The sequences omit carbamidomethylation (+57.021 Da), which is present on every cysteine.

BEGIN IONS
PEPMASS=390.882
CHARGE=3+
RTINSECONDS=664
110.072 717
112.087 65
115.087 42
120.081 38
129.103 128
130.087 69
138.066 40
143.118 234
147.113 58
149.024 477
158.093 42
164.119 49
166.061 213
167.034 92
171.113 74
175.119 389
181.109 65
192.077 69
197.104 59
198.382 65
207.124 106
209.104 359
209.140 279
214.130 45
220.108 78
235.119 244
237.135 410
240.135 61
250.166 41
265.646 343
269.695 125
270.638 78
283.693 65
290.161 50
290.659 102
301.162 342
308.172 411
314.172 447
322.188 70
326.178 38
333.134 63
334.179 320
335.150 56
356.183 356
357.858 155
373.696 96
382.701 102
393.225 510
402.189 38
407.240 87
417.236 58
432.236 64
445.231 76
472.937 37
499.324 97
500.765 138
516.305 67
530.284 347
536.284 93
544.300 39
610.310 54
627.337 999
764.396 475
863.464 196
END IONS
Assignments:
imm(H) 110.072
imm(R-NH3) 112.087
imm(F) 120.081
a2 143.118
y1-NH3 158.093
b2 171.113
y1 175.119
internal-AH-CO 181.109
internal-HP-CO 207.124
internal-AH 209.104
internal-HV-CO 209.140
internal-HP 235.119
internal-HV 237.135
y4^2+ 265.646
b3-H2O 290.161
b3 308.172
y5^2+ 314.172
y2 322.188
y8^3+ 334.179
y9^3+ 357.858
y6^2+ 382.701
y3 393.225
b4 407.240
y7^2+ 432.236
internal-AHVH 445.231
y8^2+ 500.765
a5 516.305
y4 530.284
y9^2+ 536.284
b5 544.300
y5-NH3 610.310
y5 627.337
y6 764.396
y7 863.464
Call: VAHVHPHAFR
Conf.: 99%
PTMs: none | Intensity explained: 72% | Protein: Reticulon-4 receptor (RTN4R, Q9BZR6) | Organism: Homo sapiens | Stretches of unproven order: none

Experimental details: Sample organism: Homo sapiens. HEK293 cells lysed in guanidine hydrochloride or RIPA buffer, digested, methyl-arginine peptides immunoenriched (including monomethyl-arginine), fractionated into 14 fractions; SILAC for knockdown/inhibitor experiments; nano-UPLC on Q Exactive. Conditions of this sample: strain: HEK293; material: cells; fraction: 04. Digested with trypsin. Fragmented by HCD.